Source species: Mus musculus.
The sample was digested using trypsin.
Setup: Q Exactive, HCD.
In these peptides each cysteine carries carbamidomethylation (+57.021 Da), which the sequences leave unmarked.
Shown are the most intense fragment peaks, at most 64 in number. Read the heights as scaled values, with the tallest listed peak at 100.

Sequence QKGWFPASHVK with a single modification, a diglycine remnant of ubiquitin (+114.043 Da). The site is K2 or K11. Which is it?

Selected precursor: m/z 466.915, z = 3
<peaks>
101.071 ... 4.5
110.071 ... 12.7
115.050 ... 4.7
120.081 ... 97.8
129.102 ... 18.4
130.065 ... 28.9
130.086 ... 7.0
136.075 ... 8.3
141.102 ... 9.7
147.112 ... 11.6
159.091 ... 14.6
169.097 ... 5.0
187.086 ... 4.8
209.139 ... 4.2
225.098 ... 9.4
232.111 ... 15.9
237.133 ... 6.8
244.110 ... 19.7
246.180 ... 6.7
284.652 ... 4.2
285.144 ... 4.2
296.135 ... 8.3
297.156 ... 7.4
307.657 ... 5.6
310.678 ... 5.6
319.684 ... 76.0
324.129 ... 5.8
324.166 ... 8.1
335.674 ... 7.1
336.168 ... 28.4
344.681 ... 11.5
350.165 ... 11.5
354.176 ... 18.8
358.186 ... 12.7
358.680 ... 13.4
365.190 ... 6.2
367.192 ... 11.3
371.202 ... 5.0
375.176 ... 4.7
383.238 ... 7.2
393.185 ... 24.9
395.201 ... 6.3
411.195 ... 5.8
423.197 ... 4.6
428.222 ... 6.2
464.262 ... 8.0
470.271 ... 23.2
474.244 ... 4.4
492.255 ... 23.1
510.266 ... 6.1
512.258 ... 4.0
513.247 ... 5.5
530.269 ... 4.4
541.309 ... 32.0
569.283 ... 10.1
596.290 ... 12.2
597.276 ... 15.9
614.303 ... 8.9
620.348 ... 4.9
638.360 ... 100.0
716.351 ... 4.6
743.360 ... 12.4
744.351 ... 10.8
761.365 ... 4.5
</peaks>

What is seen for y6 2+ at 319.684, y5 at 541.309 and y6 at 638.360 fits K2 and does not fit K11. K2 carries the modification: QK[GG]GWFPASHVK.

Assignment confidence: 0.99
Ion assignments: 101.071 -> a1; 110.071 -> imm. H; 120.081 -> imm. F; 129.102 -> y1-H2O; 130.086 -> y1-NH3; 141.102 -> internal PA-CO; 147.112 -> y1; 159.091 -> imm. W; 169.097 -> internal PA; 209.139 -> internal HV-CO; 225.098 -> internal SH; 237.133 -> internal HV; 244.110 -> internal GW; 246.180 -> y2; 296.135 -> internal ASH; 307.657 -> b4 2+; 310.678 -> y6-H2O 2+; 319.684 -> y6 2+; 324.166 -> internal SHV; 354.176 -> b2-NH3; 371.202 -> b2; 383.238 -> y3; 393.185 -> internal PASH; 395.201 -> internal ASHV; 411.195 -> b3-NH3; 428.222 -> b3; 470.271 -> y4; 492.255 -> internal PASHV; 541.309 -> y5; 596.290 -> b4-H2O; 597.276 -> b4-NH3; 614.303 -> b4; 620.348 -> y6-H2O; 638.360 -> y6; 743.360 -> b5-H2O; 744.351 -> b5-NH3; 761.365 -> b5